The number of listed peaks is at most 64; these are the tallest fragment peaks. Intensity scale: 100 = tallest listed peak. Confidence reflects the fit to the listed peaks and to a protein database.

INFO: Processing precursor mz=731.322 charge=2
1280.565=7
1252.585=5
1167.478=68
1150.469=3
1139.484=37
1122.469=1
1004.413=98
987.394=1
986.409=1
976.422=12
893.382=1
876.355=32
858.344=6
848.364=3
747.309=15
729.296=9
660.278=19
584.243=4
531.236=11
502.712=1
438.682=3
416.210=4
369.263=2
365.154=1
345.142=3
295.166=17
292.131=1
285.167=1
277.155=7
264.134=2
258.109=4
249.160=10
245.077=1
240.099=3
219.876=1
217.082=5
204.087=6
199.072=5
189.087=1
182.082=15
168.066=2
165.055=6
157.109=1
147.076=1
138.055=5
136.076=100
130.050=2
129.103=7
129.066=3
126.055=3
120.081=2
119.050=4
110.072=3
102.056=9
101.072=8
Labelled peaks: 182.082 is y1 +Y | 295.166 is y2 +L | 285.167 is b2 +RQ | 416.210 is b3 +M | 531.236 is b4 +D | 660.278 is b5 +E | 747.309 is b6 +S | 876.355 is b7 +E | 438.682 is b7²⁺ | 1004.413 is b8 +Q | 502.712 is b8²⁺ | 1167.478 is b9 +Y | 584.243 is b9²⁺ | 1280.565 is b10 +L | 277.155 is y2-H2O | 729.296 is b6-H2O | 365.154 is b6-H2O²⁺ | 858.344 is b7-H2O | 986.409 is b8-H2O | 987.394 is b8-NH3 | 848.364 is a7 | 976.422 is a8 | 1139.484 is a9 | 189.087 is internal ES-CO | 199.072 is internal ES-H2O | 217.082 is internal ES | 240.099 is internal EQ-H2O | 245.077 is internal DE | 258.109 is internal EQ | 264.134 is internal QY-CO | 292.131 is internal QY | 345.142 is internal SEQ | 101.072 is imm. Q | 102.056 is imm. E | 136.076 is imm. Y
Call: RQMDESEQYLY
Confidence: 99%
PTMs: none
Stretches of unproven order: R1-Q2

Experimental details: The material is from Homo sapiens. Conditions of this sample: extract: MHC class I immunoprecipitated peptides. No protease was added before measurement. The mass spectrometer was orbitrap.